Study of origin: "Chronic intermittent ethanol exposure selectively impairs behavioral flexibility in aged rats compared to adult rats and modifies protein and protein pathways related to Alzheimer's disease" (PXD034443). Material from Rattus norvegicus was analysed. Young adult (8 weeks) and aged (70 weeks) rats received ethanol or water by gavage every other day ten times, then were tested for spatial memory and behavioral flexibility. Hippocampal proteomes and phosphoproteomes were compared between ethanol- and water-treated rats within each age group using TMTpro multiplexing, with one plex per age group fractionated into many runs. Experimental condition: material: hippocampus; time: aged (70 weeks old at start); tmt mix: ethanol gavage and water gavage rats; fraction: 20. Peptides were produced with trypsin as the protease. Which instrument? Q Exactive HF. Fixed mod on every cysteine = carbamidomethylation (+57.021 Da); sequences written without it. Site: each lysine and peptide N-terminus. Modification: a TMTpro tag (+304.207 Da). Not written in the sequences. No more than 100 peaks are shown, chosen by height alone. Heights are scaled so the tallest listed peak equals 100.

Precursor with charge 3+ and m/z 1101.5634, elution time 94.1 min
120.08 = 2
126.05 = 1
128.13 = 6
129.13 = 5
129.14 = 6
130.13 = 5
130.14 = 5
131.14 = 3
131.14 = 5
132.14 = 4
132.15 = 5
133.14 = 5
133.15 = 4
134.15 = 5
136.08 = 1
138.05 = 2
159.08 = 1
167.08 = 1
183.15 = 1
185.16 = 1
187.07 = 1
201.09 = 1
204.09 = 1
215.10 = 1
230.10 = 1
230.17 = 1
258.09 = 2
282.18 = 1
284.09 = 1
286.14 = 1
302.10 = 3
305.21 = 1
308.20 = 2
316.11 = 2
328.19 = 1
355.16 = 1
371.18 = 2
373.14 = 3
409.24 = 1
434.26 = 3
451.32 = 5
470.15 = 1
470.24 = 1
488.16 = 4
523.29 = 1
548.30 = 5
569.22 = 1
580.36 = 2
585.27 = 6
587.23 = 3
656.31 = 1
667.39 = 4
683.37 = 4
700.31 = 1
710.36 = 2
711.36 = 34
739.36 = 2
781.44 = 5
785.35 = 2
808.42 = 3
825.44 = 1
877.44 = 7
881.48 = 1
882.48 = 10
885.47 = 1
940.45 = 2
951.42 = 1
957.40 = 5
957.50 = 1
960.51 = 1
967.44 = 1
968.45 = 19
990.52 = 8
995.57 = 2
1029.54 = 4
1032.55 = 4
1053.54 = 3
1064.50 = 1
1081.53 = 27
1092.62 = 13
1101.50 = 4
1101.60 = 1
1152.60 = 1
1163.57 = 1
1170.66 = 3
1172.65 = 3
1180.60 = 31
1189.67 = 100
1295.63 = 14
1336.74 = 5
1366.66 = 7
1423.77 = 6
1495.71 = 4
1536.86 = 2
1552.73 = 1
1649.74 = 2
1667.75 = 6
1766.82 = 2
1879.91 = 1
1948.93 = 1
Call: ENYPCLVDAEGDVISFPPITNSEK - 0.99
Molecular formula: C134[13C]14H230N30[15N]4O48S | Calculated monoisotopic mass: 3301.6674 Da | Precursor error: +0.3 ppm | Explained intensity: 86% | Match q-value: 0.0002 | Protein match: Leucine rich repeat containing 47 (Lrrc47, F1LT49) | Measured neutral mass: 3301.668 Da
Fragment ions:
* 120.08 = imm. F
* 128.13 = tag reporter
* 129.13 = tag reporter
* 129.14 = tag reporter
* 130.13 = tag reporter
* 130.14 = tag reporter
* 131.14 = tag reporter
* 131.14 = tag reporter
* 132.14 = tag reporter
* 132.15 = tag reporter
* 133.14 = tag reporter
* 133.15 = tag reporter
* 134.15 = tag reporter
* 136.08 = imm. Y
* 159.08 = internal DA-CO
* 187.07 = internal DA
* 201.09 = internal AE
* 215.10 = internal VD
* 230.10 = internal PC-CO
* 258.09 = internal PC
* 284.09 = internal EGD-H2O
* 286.14 = internal VDA
* 302.10 = internal EGD
* 305.21 = tag ion
* 308.20 = internal PPI
* 316.11 = internal DAE
* 328.19 = internal LVD
* 371.18 = internal PCL
* 373.14 = internal DAEG
* 409.24 = internal PPIT
* 434.26 = b1
* 451.32 = y1
* 470.24 = internal PCLV
* 523.29 = internal PPITN
* 548.30 = b2
* 580.36 = y2
* 585.27 = internal PCLVD
* 656.31 = internal PCLVDA
* 667.39 = y3
* 683.37 = a3
* 711.36 = b3
* 781.44 = y4
* 808.42 = b4
* 882.48 = y5
* 940.45 = a5
* 951.42 = b5-NH3
* 968.45 = b5
* 995.57 = y6
* 1053.54 = y17-NH3^2
* 1064.50 = b6-NH3
* 1081.53 = b6
* 1092.62 = y7
* 1152.60 = a7
* 1163.57 = b7-NH3
* 1172.65 = y8-NH3
* 1180.60 = b7
* 1189.67 = y8
* 1295.63 = b8
* 1336.74 = y9
* 1366.66 = b9
* 1423.77 = y10
* 1495.71 = b10
* 1536.86 = y11
* 1552.73 = b11
* 1649.74 = b12-H2O
* 1667.75 = b12
* 1766.82 = b13
* 1879.91 = b14
* 1948.93 = b15-H2O